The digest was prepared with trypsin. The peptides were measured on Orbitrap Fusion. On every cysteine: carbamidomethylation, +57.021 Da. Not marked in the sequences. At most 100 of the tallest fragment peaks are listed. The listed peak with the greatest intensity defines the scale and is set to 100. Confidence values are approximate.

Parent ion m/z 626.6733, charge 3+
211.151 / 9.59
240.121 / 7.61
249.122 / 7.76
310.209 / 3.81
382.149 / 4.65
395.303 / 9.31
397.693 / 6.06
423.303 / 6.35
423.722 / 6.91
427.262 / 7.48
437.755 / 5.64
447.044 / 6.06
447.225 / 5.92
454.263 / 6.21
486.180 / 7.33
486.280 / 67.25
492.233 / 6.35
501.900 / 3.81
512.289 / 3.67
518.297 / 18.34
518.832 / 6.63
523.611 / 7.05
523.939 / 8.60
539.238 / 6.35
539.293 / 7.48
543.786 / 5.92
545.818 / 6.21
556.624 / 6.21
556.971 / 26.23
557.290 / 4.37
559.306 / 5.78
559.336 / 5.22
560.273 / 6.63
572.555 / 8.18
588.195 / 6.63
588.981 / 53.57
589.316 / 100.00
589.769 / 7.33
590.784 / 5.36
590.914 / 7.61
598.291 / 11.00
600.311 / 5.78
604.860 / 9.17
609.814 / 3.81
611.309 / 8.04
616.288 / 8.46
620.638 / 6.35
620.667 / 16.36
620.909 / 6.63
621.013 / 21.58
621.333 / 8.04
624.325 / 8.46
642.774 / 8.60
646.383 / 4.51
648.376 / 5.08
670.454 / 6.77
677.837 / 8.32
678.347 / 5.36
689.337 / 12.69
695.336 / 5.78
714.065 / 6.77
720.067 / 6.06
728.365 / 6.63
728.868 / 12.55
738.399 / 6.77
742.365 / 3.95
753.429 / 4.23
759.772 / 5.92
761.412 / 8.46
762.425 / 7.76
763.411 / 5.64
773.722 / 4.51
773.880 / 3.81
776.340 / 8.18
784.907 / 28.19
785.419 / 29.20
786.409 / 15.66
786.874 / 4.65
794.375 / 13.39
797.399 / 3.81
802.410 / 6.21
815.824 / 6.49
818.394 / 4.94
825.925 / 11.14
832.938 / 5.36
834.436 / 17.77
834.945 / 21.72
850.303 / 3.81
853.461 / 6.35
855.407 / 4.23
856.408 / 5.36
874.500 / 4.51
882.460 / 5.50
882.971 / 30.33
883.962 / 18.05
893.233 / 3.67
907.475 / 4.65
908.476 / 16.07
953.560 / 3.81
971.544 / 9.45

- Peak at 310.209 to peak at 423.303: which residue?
  The interval measures 113.094 and matches leucine or isoleucine (L/I), residue mass 113.084.

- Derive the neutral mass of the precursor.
  Result 1876.998 Da; calc: (m/z − 1.00728) × 3.

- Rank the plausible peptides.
  LPVLTHMDPLDKETLR, 99%

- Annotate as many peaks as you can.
  b3 at 310.21; a4 at 395.30; b4 at 423.30; y7(2+) at 437.76; internal PLDK at 454.26; y8(2+) at 486.28; y4 at 518.30; y13(3+) at 523.61; y9(2+) at 543.79; b10(2+) at 559.31; y15(3+) at 588.98; y15(3+) 13C at 589.32; y10-18(2+) at 600.31; precursor-18(3+) at 620.67; precursor-17(3+) at 621.01; y5 at 646.38; y11(2+) at 677.84; y12(2+) at 728.37; y6 at 761.41; y13(2+) at 784.91; y14-17(2+) at 825.93; y14(2+) at 834.44; y14(2+) 13C at 834.95; y7 at 874.50; y15(2+) at 882.97; b8 at 907.48; y8-18 at 953.56; y8 at 971.54